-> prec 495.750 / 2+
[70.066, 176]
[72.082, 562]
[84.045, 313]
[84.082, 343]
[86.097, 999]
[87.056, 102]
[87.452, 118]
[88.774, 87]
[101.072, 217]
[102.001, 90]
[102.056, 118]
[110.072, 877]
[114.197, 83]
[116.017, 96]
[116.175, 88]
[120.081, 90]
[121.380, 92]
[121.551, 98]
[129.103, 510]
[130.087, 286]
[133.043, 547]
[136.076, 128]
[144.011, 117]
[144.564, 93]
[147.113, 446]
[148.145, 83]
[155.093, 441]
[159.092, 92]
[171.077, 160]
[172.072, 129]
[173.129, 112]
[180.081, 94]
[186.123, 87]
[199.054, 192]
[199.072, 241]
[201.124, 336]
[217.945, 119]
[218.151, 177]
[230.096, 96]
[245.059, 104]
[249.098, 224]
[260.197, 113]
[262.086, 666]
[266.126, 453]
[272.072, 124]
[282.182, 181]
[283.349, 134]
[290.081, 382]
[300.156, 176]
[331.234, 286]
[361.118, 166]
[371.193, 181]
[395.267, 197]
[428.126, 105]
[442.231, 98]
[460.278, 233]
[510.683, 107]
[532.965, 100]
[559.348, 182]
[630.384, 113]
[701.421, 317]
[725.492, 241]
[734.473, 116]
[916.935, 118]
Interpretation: C(cam)EAAVEALK (0.99)
Modifications: carbamidomethylation on C1
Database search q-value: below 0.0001
Protein: Vigilin (hdlbpa, A0A8C4IMB9)
Position in protein: 957-965
Neutral mass: 989.485 Da
Order not fixed by the main ion series: C1-E2
Ion assignments:
147.113	y1
260.197	y2
331.234	y3
460.278	y4
559.348	y5
630.384	y6
701.421	y7
290.081	b2
361.118	b3
129.103	y1-H2O
130.087	y1-NH3
272.072	b2-H2O
133.043	a1
262.086	a2
300.156	internal-AVE
371.193	internal-EAAV
72.082	V immonium
84.045	E-H2O immonium
84.082	K-NH3 immonium
86.097	L/I immonium
102.056	E immonium

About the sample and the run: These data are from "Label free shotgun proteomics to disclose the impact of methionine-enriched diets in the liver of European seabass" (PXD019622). The sample was prepared from Dicentrarchus labrax. Conditions of this sample: material: liver; time: 85 days of feeding. Enzyme: trypsin. The instrument used was Q Exactive.